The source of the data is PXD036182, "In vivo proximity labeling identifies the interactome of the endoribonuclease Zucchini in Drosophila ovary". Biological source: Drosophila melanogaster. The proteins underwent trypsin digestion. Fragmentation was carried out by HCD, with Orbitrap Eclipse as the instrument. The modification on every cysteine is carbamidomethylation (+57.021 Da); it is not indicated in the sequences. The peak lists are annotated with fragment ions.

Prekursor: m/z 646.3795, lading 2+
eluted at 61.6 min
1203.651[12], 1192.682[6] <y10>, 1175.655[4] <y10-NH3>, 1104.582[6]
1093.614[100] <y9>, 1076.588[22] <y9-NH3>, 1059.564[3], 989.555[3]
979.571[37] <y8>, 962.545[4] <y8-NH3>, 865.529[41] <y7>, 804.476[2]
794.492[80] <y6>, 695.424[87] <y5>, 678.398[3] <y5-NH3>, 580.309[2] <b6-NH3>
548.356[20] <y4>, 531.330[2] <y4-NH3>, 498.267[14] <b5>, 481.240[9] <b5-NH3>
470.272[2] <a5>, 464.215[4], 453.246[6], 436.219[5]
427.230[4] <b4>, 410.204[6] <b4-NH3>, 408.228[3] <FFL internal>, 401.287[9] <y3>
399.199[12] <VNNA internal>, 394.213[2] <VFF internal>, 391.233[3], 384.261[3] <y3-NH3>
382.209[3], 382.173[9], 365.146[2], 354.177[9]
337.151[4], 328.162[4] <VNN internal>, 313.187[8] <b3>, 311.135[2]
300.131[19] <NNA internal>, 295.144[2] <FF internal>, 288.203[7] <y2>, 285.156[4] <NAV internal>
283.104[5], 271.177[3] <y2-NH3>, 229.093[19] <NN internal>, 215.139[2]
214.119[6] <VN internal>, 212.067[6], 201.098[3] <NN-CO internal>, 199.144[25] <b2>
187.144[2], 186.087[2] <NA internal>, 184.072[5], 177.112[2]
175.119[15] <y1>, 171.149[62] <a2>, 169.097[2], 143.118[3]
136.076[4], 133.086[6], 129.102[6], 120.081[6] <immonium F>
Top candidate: VVNNAVFFLIR
How sure: confident, 99%
Other candidates: nothing close
Modifications: none; Molecular formula: C62H98N16O14; Precursor error: -0.3 ppm; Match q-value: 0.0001; Protein: Translocating chain-associated membrane protein (TRAM, Q9U1L3); Protein positions: 260-270; Taxon: Drosophila melanogaster